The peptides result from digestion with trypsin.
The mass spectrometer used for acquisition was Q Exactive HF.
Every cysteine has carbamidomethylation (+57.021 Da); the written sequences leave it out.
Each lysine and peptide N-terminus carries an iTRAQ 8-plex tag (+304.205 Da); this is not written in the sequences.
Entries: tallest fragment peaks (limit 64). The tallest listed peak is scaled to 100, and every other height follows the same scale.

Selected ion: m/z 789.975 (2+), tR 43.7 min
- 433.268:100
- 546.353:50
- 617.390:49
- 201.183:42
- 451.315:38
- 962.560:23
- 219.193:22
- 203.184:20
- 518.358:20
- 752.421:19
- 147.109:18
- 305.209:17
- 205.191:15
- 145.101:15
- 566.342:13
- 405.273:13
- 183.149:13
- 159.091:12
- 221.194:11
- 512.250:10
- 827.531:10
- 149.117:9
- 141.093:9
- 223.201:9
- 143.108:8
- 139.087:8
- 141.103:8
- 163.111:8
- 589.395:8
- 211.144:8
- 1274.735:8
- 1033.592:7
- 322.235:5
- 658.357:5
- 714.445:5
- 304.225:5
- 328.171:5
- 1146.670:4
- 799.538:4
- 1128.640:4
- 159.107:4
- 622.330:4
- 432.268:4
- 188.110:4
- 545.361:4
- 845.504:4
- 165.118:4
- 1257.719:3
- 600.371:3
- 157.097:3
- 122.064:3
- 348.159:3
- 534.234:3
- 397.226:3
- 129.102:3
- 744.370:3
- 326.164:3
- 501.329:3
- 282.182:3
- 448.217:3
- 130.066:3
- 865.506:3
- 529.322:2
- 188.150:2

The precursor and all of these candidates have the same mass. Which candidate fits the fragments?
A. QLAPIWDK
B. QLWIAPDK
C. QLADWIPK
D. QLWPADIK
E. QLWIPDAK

QLAPIWDK, labeled A. Matched b and y ion counts: 13 for A, 8 for B, 8 for C, 6 for D and 7 for E.

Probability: 99%
Fragment annotation:
451.315  y1
566.342  y2
752.421  y3
865.506  y4
962.560  y5
1033.592  y6
1146.670  y7
433.268  b1
546.353  b2
617.390  b3
714.445  b4
827.531  b5
1128.640  b7
529.322  b2-17
600.371  b3-17
405.273  a1
518.358  a2
589.395  a3
183.149  int(PI-28)
211.144  int(PI)
282.182  int(LAP)
512.250  int(PIWD)
159.091  immonium W
305.209  whole tag